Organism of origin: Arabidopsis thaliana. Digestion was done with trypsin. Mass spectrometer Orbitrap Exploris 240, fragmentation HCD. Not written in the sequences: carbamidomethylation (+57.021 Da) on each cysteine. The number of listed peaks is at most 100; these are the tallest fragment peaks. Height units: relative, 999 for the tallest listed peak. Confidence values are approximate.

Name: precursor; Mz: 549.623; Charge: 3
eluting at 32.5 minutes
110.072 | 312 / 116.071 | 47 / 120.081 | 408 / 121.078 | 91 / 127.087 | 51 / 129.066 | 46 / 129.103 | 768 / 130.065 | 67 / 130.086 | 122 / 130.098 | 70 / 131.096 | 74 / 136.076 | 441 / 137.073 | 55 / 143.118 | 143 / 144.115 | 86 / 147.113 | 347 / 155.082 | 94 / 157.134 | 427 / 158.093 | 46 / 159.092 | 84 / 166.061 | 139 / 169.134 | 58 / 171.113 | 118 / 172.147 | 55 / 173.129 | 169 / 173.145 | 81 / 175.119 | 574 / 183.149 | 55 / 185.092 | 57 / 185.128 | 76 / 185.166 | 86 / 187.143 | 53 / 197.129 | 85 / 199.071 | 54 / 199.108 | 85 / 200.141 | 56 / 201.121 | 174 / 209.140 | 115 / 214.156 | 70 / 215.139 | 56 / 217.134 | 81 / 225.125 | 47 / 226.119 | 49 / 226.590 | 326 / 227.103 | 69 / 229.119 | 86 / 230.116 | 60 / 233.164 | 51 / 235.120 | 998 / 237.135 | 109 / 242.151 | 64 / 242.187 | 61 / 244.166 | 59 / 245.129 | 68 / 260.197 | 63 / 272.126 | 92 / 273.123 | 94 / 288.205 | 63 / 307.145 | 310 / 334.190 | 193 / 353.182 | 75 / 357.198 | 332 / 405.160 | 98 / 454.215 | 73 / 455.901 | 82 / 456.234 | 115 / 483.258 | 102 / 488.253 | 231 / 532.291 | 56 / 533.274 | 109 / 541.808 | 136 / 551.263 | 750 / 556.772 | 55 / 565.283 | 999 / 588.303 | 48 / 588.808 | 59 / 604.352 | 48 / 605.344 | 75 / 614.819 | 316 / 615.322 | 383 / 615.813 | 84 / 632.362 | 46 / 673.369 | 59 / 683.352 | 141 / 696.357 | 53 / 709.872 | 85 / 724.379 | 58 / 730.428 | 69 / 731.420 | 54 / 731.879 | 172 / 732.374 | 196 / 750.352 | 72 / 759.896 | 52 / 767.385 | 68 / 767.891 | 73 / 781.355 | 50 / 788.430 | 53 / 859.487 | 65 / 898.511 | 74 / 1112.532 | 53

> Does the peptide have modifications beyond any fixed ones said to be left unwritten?
No, none to report.

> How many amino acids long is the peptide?
15 residues.

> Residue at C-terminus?
Arginine, i.e. R.

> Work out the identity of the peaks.
y1 +R: 175.119
y6++: 357.198
y8++ +FD: 488.253
y10++ +PG: 565.283
y11++ +V: 614.819
y12++ +H: 683.352
y12+++: 455.901
y13++ +P: 731.879
y14++ +I: 788.430
b2 +AI: 185.128
y1-NH3: 158.093
y6-NH3: 696.357
y10-NH3: 1112.532
y10-NH3++: 556.772
b4-H2O++: 201.121
a2: 157.134
PHV internal: 334.190
H immonium: 110.072
F immonium: 120.081
y12+++ isotope: 456.234
y11++ isotope: 615.322

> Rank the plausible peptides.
{"AIPHVPGFDGRPMPR": "confident"}